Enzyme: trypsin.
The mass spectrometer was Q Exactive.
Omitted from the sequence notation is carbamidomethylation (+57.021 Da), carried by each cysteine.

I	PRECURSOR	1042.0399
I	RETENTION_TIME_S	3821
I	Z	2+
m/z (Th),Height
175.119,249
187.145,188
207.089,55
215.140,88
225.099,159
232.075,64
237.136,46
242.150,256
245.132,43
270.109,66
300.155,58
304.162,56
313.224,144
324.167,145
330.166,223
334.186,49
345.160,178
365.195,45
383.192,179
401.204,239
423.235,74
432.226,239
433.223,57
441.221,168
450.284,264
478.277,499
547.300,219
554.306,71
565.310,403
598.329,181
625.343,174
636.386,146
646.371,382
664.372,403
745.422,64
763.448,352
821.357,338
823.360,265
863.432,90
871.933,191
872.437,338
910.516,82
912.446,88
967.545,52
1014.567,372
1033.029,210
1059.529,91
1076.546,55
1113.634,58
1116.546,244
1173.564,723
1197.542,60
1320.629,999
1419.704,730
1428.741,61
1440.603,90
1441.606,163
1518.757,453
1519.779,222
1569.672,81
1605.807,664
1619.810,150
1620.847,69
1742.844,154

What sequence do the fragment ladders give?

Precursor (2+) at m/z 1042.0399: neutral mass 2082.065 Da.

y series, reading in from the C-terminus, initial value water plus a proton (19.018):
y1 175.119: +156.101 = R
y2 304.162: +129.043 = E
y3 441.221: +137.059 = H
y4 554.306: +113.085 = L/I
y5 625.343: +71.037 = A
y? 912.446: +287.103 = a gap, left open
y? 1059.529: +147.083 = F
y? 1116.546: +57.017 = G
y? 1173.564: +57.018 = G
y? 1320.629: +147.065 = F
y? 1419.704: +99.075 = V
y? 1518.757: +99.053 = V
y? 1605.807: +87.050 = S
Mass difference, last y ion to MH+: 477.27 = a gap, left open

b series, N-terminal residue first, counted from a proton (1.007):
b? 242.150: +241.143 = a gap (could be L/I + Q, in either order)
b? 478.277: +236.127 = a gap (could be H + V, in either order)
b? 565.310: +87.033 = S
b? 664.372: +99.062 = V
b? 763.448: +99.076 = V
b? 910.516: +147.068 = F
b? 967.545: +57.029 = G

So far the sequence reads [241.143][236.127]SVVFGGF[287.103]ALHER, with masses in place of the unread parts. L = Leu or Ile.

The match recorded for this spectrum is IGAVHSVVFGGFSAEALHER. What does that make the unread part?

- IGA: calculated 241.143, observed 241.143
- VH: calculated 236.127, observed 236.127
- SAE: calculated 287.112, observed 287.103
Peptide mass: 2082.065 Da (calculated).

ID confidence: 99%
Interpreted peaks: 175.119 y1 | 304.162 y2 | 441.221 y3 | 554.306 y4 | 625.343 y5 | 912.446 y8 | 1059.529 y9 | 1116.546 y10 | 1173.564 y11 | 1320.629 y12 | 1419.704 y13 | 1518.757 y14 | 1605.807 y15 | 871.933 y16++ | 242.150 b3 | 478.277 b5 | 565.310 b6 | 664.372 b7 | 763.448 b8 | 910.516 b9 | 967.545 b10 | 863.432 y16-NH3++ | 547.300 b6-H2O | 646.371 b7-H2O | 450.284 a5 | 636.386 a7 | 1033.029 parent-H2O++ | 207.089 internal HS-H2O | 225.099 internal HS | 237.136 internal VH | 324.167 internal VHS | 365.195 internal GAVH | 423.235 internal VHSV | 872.437 y16++ 13C